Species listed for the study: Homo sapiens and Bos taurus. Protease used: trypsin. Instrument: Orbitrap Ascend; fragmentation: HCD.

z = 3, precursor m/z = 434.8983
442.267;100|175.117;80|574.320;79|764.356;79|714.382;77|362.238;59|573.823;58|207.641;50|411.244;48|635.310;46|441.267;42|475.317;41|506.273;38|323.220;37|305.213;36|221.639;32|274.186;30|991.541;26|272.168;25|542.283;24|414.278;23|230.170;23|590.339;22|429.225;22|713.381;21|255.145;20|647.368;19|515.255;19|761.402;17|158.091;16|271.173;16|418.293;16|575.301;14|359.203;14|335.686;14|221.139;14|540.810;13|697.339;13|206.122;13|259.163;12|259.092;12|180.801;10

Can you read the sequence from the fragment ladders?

The 3+ precursor ion, m/z 434.8983, has neutral mass 1301.673 Da.

y ladder (C-terminus first), start = water + proton (19.018):
y1 175.117: +156.099 = R
y2 274.186: +99.069 = V
y3 411.244: +137.058 = H
y4 542.283: +131.039 = M
Last y -> MH+ (whole peptide): 760.40 = an unread stretch

From the N-terminus, the b series, with one proton (1.007) as its origin:
b1 362.238: +361.231 = G with the terminal +304.21
b2 475.317: +113.079 = L/I
b3 590.339: +115.022 = D
b4 647.368: +57.029 = G
b5 761.402: +114.034 = N

Calculated mass 1301.683 Da; matched peptide [+304.2071]-GIDGNMHVR. The steps do not tell L from I, so the letters chosen there are not shown by the ladders.

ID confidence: 99%
Peak identities:
175.117,y1
362.238,b1
411.244,y3
475.317,b2
305.213,intact tag
274.186,y2
542.283,y4
590.339,b3
429.225,prec-NH3^3
647.368,b4
515.255,b7^2
761.402,b5
158.091,y1-NH3
206.122,y3^2